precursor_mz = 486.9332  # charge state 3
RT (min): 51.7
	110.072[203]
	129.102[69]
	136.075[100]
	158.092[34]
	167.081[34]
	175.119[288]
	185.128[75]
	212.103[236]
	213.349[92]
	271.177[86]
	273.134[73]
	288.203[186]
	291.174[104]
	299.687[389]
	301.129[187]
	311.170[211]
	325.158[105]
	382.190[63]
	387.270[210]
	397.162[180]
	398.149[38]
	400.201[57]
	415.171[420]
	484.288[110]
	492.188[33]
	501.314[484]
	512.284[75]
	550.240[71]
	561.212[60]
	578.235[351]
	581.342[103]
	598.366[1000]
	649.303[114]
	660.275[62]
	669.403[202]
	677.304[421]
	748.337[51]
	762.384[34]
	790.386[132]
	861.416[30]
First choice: NYHYVIAPNVIR
Confidence: almost certain, 99%
Not ruled out: none found
Monoisotopic mass: 1457.7779 Da
Explained intensity: 91%
Cleavages seen: 9 of 11
Observed mass: 1457.778 Da
Order taken from the database: N1-H3
Peak annotations: y5 (598.37), y4 (501.31), b5 (677.30), b3 (415.17), y5++ (299.69), b4 (578.24), y1 (175.12), int(PN) (212.10), int(PNV) (311.17), y3 (387.27), imm. H (110.07), y6 (669.40), int(YH) (301.13), y2 (288.20), b3-H2O (397.16), b6 (790.39), a5 (649.30), y4-NH3 (484.29), y5-NH3++ (291.17), y5-NH3 (581.34), imm. Y (136.08), y2-NH3 (271.18), int(IA) (185.13), int(YH-CO) (273.13), a4 (550.24), b5-NH3 (660.28), b4-NH3 (561.21), b3-NH3 (398.15), y1-NH3 (158.09), b7 (861.42)

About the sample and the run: The sample was sourced from Dreissena polymorpha. Protease for the digest: trypsin. Source instrument: Q Exactive HF.